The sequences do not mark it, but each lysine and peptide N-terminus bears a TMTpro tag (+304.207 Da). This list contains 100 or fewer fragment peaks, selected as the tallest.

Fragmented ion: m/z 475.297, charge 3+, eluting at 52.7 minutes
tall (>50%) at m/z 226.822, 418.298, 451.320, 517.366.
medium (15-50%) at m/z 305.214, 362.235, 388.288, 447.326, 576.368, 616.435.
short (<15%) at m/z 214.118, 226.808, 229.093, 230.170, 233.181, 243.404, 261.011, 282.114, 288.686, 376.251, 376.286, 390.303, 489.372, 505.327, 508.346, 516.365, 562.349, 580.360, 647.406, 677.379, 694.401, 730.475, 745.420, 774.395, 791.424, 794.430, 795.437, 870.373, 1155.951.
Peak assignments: 214.118 (VN internal) | 229.093 (NN internal) | 305.214 (whole tag) | 390.303 (a1) | 418.298 (b1) | 451.320 (y1) | 489.372 (a2) | 517.366 (b2) | 562.349 (y2-18) | 580.360 (y2) | 616.435 (b3) | 677.379 (y3-17) | 694.401 (y3) | 730.475 (b4) | 791.424 (y4-17)
Top candidate: LVVNNEK
Estimated probability: 0.99
Other contenders: none
PTMs: only the fixed ones
Elemental formula: C51[13C]14H112N12[15N]4O18
Share of listed intensity explained: 58%
Bonds covered: 6 of 6
Protein's organism: Bdellovibrio bacteriovorus
Measured neutral mass: 1422.869 Da
Residues whose order the peaks leave open: none

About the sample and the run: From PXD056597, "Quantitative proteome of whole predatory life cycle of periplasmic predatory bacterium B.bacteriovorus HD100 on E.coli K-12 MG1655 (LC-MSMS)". Sample origin: Bdellovibrio bacteriovorus HD100. Recorded for this sample: strain: HD100 and K-12 MG1655; material: cell pellet; genotype: wild type; medium: Ca/HEPES buffer. The protease used was trypsin. Measurements were performed with Orbitrap Fusion Lumos as the instrument.